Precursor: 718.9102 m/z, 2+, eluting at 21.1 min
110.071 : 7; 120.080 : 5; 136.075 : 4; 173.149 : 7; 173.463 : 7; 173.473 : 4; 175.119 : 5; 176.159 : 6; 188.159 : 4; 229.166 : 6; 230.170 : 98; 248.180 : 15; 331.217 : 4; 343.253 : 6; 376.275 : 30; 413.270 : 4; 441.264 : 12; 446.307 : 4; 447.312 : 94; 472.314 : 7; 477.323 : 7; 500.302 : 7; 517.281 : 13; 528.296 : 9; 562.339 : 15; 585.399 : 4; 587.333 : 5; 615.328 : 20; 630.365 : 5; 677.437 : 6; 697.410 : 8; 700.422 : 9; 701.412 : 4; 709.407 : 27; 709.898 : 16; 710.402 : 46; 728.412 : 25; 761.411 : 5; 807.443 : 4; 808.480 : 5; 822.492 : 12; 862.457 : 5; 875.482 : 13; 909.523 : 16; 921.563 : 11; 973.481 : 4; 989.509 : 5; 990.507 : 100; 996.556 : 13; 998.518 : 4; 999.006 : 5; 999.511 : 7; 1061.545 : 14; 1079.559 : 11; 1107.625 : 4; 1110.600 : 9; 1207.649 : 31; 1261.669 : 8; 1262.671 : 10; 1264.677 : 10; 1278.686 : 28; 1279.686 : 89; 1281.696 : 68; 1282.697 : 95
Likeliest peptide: (tmt)-PNSSIFDAK(tmt)
Certainty: very high
PTMs: a TMT 6/10/11-plex tag on the N-terminus and a TMT 6/10/11-plex tag on K9
Chemical formula: C59[13C]8H107N13[15N]2O19
Calculated mass: 1435.8077 Da
Matched intensity: 53%
Bond coverage: 8 of 8
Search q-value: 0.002
Protein: Glyceraldehyde-3-phosphate dehydrogenase (CTHT_0004880, G0RXZ8)
Residues: 289-297
Taxon: Chaetomium thermophilum
Observed mass: 1435.806 Da
Peptide ends: one end was not made by the enzyme
Order not shown by the fragments: none
Peak annotations: 120.080 is Imm-F | 230.170 is whole tag | 376.275 is y_1+ | 413.270 is a_2+ | 441.264 is b_2+ | 447.312 is y_2+ | 500.302 is a_3+ | 528.296 is b_3+ | 562.339 is y_3+ | 587.333 is a_4+ | 615.328 is b_4+ | 700.422 is a_5+ | 709.407 is y_4+ | 709.898 is parent-H2O++ | 710.402 is parent-NH3++ | 728.412 is b_5+ | 822.492 is y_5+ | 875.482 is b_6+ | 909.523 is y_6+ | 973.481 is b_7-NH3+ | 990.507 is b_7+ | 996.556 is y_7+ | 1061.545 is b_8+ | 1110.600 is y_8+

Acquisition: organism=Thermochaetoides thermophila. Experimental condition: strain: CGMCC 3.17990; material: mycelium; medium: CCM medium; time: 3 days growth; temperature: 30, 50 and 55 °C mixed in one TMT set; fraction: 9. Proteins were subjected to digestion with trypsin. Spectra from Q Exactive Plus, fragmentation method HCD.